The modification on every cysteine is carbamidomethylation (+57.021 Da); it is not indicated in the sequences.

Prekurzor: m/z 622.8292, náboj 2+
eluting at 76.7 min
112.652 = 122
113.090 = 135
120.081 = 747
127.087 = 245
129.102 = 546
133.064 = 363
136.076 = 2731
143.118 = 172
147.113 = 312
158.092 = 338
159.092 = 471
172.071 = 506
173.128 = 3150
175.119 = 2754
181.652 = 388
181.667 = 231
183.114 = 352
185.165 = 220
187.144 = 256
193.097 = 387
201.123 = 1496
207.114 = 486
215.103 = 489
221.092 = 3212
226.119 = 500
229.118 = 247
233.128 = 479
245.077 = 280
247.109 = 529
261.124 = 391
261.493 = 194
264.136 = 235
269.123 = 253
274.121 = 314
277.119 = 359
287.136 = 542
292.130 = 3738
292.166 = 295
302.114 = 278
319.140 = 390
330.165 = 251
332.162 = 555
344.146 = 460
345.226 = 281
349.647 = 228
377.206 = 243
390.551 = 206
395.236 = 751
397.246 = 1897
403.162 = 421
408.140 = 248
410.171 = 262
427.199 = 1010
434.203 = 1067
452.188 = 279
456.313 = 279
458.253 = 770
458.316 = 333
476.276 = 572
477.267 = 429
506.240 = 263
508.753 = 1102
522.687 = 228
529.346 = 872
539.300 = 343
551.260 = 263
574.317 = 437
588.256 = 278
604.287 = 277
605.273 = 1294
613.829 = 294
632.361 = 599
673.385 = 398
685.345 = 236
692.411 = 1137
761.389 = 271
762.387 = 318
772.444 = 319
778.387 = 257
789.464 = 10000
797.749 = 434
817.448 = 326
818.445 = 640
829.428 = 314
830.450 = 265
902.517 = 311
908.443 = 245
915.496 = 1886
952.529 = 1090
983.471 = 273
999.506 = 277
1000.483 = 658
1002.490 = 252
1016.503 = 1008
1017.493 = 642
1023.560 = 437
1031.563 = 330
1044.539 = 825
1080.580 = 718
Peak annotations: 147.113 = y(1), 377.206 = y(3), 476.276 = y(4), 632.361 = y(6), 818.445 = y(7), 915.496 = y(8), 458.253 = y(8)²⁺, 1044.539 = y(9), 201.123 = b(2), 330.165 = b(3), 129.102 = y(1)-H2O, 183.114 = b(2)-H2O, 173.128 = a(2), 613.829 = precursor-H2O²⁺, 159.092 = imm W
Plausible peptides:
1. TVEPWGVVTEK (prob. 95%)
PTMs: none
Formula: C57H89N13O18
Monoisotopic mass: 1243.6449 Da
Error: -0.8 ppm
Share of listed intensity explained: 18%
Stretches of unproven order: T1-V2, G6-V7, T9-E10
Likely interfering peptide: YGAYPYAIAVR, 2+, precursor 622.33. Ions: 175.119 = y(1), 221.092 = b(2), 292.130 = b(3), 345.226 = y(3), 529.346 = y(5), 692.411 = y(6), 789.464 = y(7), 952.529 = y(8), 1023.560 = y(9), 1080.580 = y(10)

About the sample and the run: Origin (species): Mycobacterium tuberculosis H37Rv. The protease here was trypsin. Acquisition instrument: Orbitrap Eclipse.